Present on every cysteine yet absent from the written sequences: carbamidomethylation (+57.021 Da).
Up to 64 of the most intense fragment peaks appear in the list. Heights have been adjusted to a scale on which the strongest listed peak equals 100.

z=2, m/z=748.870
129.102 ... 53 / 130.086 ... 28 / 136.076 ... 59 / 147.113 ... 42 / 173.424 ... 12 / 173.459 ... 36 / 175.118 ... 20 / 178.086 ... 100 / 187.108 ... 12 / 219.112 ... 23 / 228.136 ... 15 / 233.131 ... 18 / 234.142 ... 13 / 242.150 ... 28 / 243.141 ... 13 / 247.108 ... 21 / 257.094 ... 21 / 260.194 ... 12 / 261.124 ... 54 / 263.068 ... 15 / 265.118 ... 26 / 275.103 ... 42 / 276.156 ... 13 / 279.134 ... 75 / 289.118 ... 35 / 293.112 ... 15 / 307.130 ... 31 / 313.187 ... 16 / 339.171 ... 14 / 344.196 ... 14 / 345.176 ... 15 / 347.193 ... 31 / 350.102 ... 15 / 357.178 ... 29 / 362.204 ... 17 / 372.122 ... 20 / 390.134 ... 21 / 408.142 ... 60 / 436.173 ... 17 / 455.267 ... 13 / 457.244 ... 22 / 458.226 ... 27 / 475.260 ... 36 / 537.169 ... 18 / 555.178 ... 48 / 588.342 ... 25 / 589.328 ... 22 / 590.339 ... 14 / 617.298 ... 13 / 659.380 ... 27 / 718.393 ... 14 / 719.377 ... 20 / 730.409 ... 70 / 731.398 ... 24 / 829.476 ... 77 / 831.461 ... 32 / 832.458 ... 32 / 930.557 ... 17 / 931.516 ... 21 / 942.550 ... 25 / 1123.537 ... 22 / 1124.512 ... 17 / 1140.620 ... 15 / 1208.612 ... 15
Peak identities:
147.113,y1 +K
276.156,y2 +E
347.193,y3 +A
475.260,y4 +Q
588.342,y5 +I
659.380,y6 +A
730.409,y7 +A
829.476,y8 +V
942.550,y9 +I
293.112,b2 +(+42.01)-YS
408.142,b3 +D
555.178,b4 +M(+15.99)
129.102,y1-H2O
130.086,y1-NH3
457.244,y4-H2O
458.226,y4-NH3
1140.620,y11-CH4SO
275.103,b2-H2O
390.134,b3-H2O
537.169,b4-H2O
178.086,a1
265.118,a2
242.150,int. IQ
263.068,int. DM(+15.99)
313.187,int. AIQ
350.102,int. SDM(+15.99)
136.076,imm(Y)
Plausible peptides:
  (+42.01)-YSDM(+15.99)IVAAIQAEK: 90%
Formula: C65H105N15O23S; Matched intensity: 54%; Measured neutral mass: 1495.725 Da; Order taken from the database: Y1-S2

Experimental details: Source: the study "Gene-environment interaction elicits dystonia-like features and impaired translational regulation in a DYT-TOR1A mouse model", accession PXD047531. This sample is of Mus musculus origin. The study tests whether a peripheral nerve crush injury triggers dystonia-like movement in mice carrying the DYT-TOR1A knock-in mutation, compared with wild-type mice. Cortex, striatum and cerebellum from injured and naive animals were profiled by proteomics as part of a multi-omic analysis. Recorded for this sample: material: cerebral cortex; treatment: naive (no nerve injury); fraction: 5. Enzymatic digestion was performed using trypsin. The fragmentation method was HCD, and the measurements were made on Orbitrap Fusion.